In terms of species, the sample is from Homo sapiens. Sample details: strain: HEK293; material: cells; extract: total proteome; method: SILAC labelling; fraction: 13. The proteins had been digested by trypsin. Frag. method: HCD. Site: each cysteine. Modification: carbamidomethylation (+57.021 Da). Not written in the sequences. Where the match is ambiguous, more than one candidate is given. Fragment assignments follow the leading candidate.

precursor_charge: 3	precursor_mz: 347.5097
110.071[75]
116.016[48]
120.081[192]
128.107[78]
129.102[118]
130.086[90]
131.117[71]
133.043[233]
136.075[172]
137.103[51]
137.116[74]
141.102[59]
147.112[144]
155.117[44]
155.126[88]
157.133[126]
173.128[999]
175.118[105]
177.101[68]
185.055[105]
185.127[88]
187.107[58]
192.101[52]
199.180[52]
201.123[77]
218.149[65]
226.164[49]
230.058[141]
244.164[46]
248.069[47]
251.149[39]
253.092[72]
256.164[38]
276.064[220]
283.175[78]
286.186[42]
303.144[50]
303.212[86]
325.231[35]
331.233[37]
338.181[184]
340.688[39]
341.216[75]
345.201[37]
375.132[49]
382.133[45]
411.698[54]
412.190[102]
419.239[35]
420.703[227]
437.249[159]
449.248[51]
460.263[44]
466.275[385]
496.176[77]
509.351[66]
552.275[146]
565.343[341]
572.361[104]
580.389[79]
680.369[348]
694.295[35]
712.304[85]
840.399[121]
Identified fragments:
y1-H2O	129.102
y1-NH3	130.086
imm. C(cam)	133.043
imm. Y	136.075
y1	147.112
a2	173.128
b2	201.123
internal CD-CO	248.069
internal CD	276.064
y4++	283.175
y2-NH3	286.186
y2	303.212
y5++	340.688
internal CDV	375.132
y6-H2O++	411.698
y6-NH3++	412.190
internal VYR	419.239
y6++	420.703
y3-NH3	449.248
y3	466.275
y4	565.343
y5	680.369
y6	840.399
Proposed peptide: SLCDVYRK
ID confidence: very strong, 99%
Modifications: only the fixed ones
Elemental formula: C44H73N13O14S
Calculated monoisotopic mass: 1039.5121 Da
Mass error: -4.6 ppm
Intensity explained: 56%
Protein match: Dimethyladenosine transferase 1, mitochondrial (TFB1M, Q8WVM0)
Location: 302-309
Protein's organism: Homo sapiens
Measured neutral mass: 1039.507 Da